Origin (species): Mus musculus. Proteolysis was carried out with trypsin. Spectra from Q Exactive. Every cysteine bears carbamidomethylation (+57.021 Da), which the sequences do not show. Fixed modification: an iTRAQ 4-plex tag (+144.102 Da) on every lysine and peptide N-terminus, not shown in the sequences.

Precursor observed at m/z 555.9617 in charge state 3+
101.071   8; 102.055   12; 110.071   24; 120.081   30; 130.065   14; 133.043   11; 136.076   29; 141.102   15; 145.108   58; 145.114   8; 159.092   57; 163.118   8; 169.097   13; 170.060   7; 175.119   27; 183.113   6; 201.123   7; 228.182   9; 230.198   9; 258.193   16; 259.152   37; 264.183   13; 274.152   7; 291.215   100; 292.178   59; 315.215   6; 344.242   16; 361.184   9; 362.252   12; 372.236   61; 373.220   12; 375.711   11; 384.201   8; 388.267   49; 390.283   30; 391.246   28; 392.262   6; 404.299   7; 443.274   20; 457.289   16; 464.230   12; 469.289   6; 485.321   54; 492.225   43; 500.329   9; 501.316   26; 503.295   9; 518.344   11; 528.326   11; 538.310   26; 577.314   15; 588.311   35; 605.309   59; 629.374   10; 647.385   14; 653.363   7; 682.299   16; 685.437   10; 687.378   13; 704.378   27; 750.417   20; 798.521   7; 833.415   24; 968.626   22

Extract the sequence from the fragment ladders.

A precursor at m/z 555.9617 with charge 3+ means a neutral mass of 1664.863 Da.

We read the y series from the C-terminus, starting from water plus a proton (19.018):
y1 291.215: +272.197 = K(+144.10)
y2 390.283: +99.068 = V
y3 518.344: +128.061 = Q
y4 647.385: +129.041 = E
MH+ exceeds the last y ion by 1018.49, corresponding to residues left unassigned

Start at 1.007 (a proton) and follow the b series from the N-terminus:
b1 274.152: +273.145 = E with the terminal +144.10
b2 361.184: +87.032 = S
b3 492.225: +131.041 = M
b4 605.309: +113.084 = L/I
b5 704.378: +99.069 = V
b6 833.415: +129.037 = E

b 833.415 plus y 647.385 differs from the neutral mass plus two protons by 186.08 = W

It matches ESMLVEWEQVK, which is 1664.869 Da by calculation. Caveat: nothing in these steps tells L from I.

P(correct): 99%
Assignments:
| m/z | ion |
|---|---|
| 101.071 | immonium Q |
| 102.055 | immonium E |
| 145.108 | cleaved tag |
| 159.092 | immonium W |
| 274.152 | b1 |
| 291.215 | y1 |
| 361.184 | b2 |
| 390.283 | y2 |
| 464.230 | a3 |
| 492.225 | b3 |
| 500.329 | y3-H2O |
| 501.316 | y3-NH3 |
| 518.344 | y3 |
| 577.314 | a4 |
| 605.309 | b4 |
| 629.374 | y4-H2O |
| 647.385 | y4 |
| 704.378 | b5 |
| 833.415 | b6 |